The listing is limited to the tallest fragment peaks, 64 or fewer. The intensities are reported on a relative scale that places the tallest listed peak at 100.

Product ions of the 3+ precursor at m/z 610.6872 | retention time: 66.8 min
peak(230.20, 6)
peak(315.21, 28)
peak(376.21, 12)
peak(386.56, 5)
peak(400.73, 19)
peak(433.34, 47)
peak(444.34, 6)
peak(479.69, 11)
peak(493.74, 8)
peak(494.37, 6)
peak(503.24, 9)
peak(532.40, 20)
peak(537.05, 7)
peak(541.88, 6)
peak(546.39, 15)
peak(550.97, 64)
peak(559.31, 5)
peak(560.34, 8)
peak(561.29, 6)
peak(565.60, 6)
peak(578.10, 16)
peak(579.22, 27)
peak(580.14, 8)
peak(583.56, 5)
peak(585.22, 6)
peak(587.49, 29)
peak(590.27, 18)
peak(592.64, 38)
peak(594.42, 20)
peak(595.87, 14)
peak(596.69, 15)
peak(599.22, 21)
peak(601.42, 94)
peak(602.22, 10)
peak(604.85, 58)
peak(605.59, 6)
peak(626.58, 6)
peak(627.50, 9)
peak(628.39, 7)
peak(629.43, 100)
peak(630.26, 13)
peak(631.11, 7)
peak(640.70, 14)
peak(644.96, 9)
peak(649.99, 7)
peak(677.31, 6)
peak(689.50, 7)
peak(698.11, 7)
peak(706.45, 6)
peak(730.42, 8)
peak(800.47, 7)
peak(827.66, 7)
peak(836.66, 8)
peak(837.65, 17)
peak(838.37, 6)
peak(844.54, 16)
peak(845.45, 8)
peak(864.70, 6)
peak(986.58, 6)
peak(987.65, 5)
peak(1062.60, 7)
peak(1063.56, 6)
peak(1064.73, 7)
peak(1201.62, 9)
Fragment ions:
y4^2 315.21
y1 376.21
b5^2 400.73
y2 433.34
b6^2 444.34
b7^2 493.74
y3 532.40
b8-H2O^2 541.88
b8^2 550.97
b9-H2O^2 592.64
b9^2 601.42
parent-H2O^3 604.85
y4 629.43
y4+i 630.26
b10^2 649.99
y5 730.42
b5 800.47
y6 844.54
y6+i 845.45
b7 986.58
b9 1201.62
Candidate: (tmt)-RSPTESVNTPVGK(tmt), 99%
PTMs: a TMT 6/10/11-plex tag on the N-terminus and a TMT 6/10/11-plex tag on K13; Precursor mass error: -0.8 ppm; Intensity explained: 57%; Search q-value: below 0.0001; From protein: MAP kinase-activating death domain protein (MADD, Q8WXG6); Neutral mass: 1829.040 Da

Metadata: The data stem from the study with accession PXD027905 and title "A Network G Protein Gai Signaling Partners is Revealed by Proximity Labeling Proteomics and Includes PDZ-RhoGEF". The analysed material came from Homo sapiens. Cleaved with trypsin. Tandem mass spectra were obtained on Orbitrap Fusion by means of CID fragmentation. Fragment tolerance: 0.5 m/z.